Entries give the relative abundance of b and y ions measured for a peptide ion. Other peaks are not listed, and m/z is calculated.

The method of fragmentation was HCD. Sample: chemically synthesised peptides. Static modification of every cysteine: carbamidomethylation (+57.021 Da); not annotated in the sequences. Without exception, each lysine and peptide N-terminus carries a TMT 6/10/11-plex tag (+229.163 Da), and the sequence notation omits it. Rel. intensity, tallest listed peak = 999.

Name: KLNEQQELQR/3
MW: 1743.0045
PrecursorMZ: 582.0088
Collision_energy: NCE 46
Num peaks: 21
175.119 999 y(1)
294.218 210 b(1)++
303.178 120 y(2)
350.760 120 b(2)++
407.781 350 b(3)++
416.262 280 y(3)
472.302 390 b(4)++
536.332 509 b(5)++
545.304 90 y(4)
587.428 110 b(1)
600.361 280 b(6)++
664.882 130 b(7)++
673.363 100 y(5)
700.512 20 b(2)
721.424 20 b(8)++
801.421 130 y(6)
814.555 50 b(3)
930.464 70 y(7)
1044.507 80 y(8)
1071.656 40 b(5)
1157.591 120 y(9)

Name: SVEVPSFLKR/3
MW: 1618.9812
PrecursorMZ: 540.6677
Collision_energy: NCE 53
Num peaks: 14
175.119 500 y(1)
266.692 10 y(2)++
317.202 599 b(1)
396.768 10 y(4)++
416.271 529 b(2)
488.811 50 y(6)++
532.377 20 y(2)
538.345 20 y(7)++
545.313 999 b(3)
644.382 220 b(4)
741.434 20 b(5)
828.466 30 b(6)
879.561 20 y(5)
976.614 80 y(6)

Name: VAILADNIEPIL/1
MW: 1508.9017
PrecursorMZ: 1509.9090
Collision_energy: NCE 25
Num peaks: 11
342.239 90 y(3)
400.276 90 b(2)
513.360 190 b(3)
626.444 300 b(4)
697.481 619 b(5)
812.508 899 b(6)
884.472 90 y(8)
926.551 200 b(7)
1039.635 380 b(8)
1168.677 999 b(9)
1378.814 350 b(11)

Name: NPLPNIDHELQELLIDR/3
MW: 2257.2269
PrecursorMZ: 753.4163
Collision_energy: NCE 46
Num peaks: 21
175.119 509 y(1)
290.146 60 y(2)
344.213 999 b(1)
403.230 50 y(3)
441.266 370 b(2)
516.314 70 y(4)
554.350 699 b(3)
565.811 80 b(8)++
629.398 140 y(5)
630.333 60 b(9)++
651.403 10 b(4)
686.875 20 b(10)++
758.441 70 y(6)
765.446 230 b(5)
878.530 40 b(6)
886.499 80 y(7)
993.557 200 b(7)
999.583 150 y(8)
1128.626 80 y(9)
1265.685 60 y(10)
1380.712 20 y(11)

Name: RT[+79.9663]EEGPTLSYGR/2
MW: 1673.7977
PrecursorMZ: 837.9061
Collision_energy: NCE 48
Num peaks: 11
175.119 999 y(1)
232.140 240 y(2)
386.271 340 b(1)
395.204 250 y(3)
482.236 310 y(4)
595.320 150 y(5)
696.367 40 y(6)
793.420 90 y(7)
850.442 390 y(8)
979.484 110 y(9)
1108.527 90 y(10)

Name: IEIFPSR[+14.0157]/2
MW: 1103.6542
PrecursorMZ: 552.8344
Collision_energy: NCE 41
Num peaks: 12
189.135 919 y(1)
276.167 20 y(2)
343.254 330 b(1)
373.219 210 y(3)
472.297 999 b(2)
520.288 130 y(4)
585.381 759 b(3)
633.372 200 y(5)
732.449 380 b(4)
762.414 200 y(6)
829.502 20 b(5)
916.534 40 b(6)

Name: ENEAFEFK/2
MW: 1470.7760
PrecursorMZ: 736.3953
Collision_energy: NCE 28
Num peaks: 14
359.213 639 b(1)
376.276 669 y(1)
473.256 400 b(2)
523.344 809 y(2)
602.298 999 b(3)
652.387 430 y(3)
673.335 799 b(4)
799.455 490 y(4)
820.404 609 b(5)
870.492 500 y(5)
949.446 919 b(6)
999.535 190 y(6)
1096.515 360 b(7)
1113.578 440 y(7)

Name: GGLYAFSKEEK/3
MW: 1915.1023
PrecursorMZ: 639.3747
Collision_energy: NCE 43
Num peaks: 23
287.192 390 b(1)
344.213 929 b(2)
376.276 799 y(1)
457.297 999 b(3)
496.313 50 y(4)++
505.318 360 y(2)
539.829 80 y(5)++
613.363 60 y(6)++
620.361 669 b(4)
634.361 290 y(3)
641.882 30 b(8)++
648.882 50 y(7)++
691.398 539 b(5)
706.403 30 b(9)++
730.414 30 y(8)++
770.924 30 b(10)++
815.466 10 y(10)++
838.466 210 b(6)
925.498 110 b(7)
991.619 30 y(4)
1078.651 40 y(5)
1225.719 30 y(6)
1296.756 20 y(7)

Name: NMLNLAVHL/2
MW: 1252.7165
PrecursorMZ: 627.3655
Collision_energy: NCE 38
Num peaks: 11
269.161 909 y(2)
344.213 80 b(1)
368.229 70 y(3)
439.266 30 y(4)
475.254 190 b(2)
561.818 40 b(8)++
588.338 210 b(3)
702.381 749 b(4)
815.465 529 b(5)
886.502 999 b(6)
985.570 380 b(7)

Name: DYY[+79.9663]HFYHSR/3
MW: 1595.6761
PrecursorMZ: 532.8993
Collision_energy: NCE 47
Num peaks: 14
175.119 350 y(1)
200.109 70 y(3)++
262.151 240 y(2)
281.640 10 y(4)++
345.197 999 b(1)
399.210 260 y(3)
423.704 10 y(6)++
444.678 80 b(4)++
508.260 669 b(2)
562.273 250 y(4)
709.342 170 y(5)
751.290 250 b(3)
846.401 30 y(6)
888.349 20 b(4)

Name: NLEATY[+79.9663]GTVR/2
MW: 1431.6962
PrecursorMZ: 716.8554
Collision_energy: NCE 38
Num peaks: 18
175.119 999 y(1)
274.187 180 y(2)
344.213 709 b(1)
375.235 30 y(3)
432.257 80 y(4)
457.297 290 b(2)
586.340 430 b(3)
657.377 240 b(4)
675.286 50 y(5)
758.425 190 b(5)
776.334 70 y(6)
847.371 220 y(7)
976.414 70 y(8)
1001.454 50 b(6)
1058.476 70 b(7)
1089.498 120 y(9)
1159.523 50 b(8)
1258.592 90 b(9)

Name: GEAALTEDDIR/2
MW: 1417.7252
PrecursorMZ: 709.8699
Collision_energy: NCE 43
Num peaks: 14
175.119 360 y(1)
287.192 60 b(1)
288.203 999 y(2)
403.230 80 y(3)
416.234 130 b(2)
487.271 140 b(3)
518.257 20 y(4)
558.308 200 b(4)
671.393 70 b(5)
772.440 20 b(6)
1003.505 10 y(9)
1016.510 20 b(8)
1131.537 30 b(9)
1132.548 20 y(10)